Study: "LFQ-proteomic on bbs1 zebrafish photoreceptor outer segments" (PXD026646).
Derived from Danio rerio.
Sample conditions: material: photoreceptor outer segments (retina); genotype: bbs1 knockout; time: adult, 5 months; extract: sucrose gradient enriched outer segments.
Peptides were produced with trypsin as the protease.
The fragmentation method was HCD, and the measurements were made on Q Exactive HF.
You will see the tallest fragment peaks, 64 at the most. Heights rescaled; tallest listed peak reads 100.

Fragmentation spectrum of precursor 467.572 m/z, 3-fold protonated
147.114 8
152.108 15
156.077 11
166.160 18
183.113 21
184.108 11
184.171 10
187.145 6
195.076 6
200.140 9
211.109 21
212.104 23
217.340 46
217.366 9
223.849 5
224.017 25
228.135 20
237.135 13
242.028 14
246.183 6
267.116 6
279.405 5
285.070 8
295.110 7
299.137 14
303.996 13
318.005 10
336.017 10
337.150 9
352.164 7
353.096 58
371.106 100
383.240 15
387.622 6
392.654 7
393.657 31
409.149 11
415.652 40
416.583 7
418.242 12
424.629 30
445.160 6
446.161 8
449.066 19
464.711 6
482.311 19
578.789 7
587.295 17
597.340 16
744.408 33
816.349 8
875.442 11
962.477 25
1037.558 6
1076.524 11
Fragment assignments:
- y1, 147.114
- y2, 246.183
- y3, 383.240
- y4, 482.311
- y5, 597.340
- y6, 744.408
- y7, 875.442
- y8, 962.477
- y9, 1076.524
- y10(2+), 587.295
- b2, 228.135
- b2-NH3, 211.109
- a2, 200.140
- internal-PNS, 299.137
- internal-DVH, 352.164
Interpretation: INPNSMFDVHVK
Estimated confidence: 99%
Modifications: none
Molecular formula: C62H97N17O18S
Source protein: Phosphorylase, glycogen, muscle b isoform X1 (pygmb, A0AC58FYK6)
Species: Danio rerio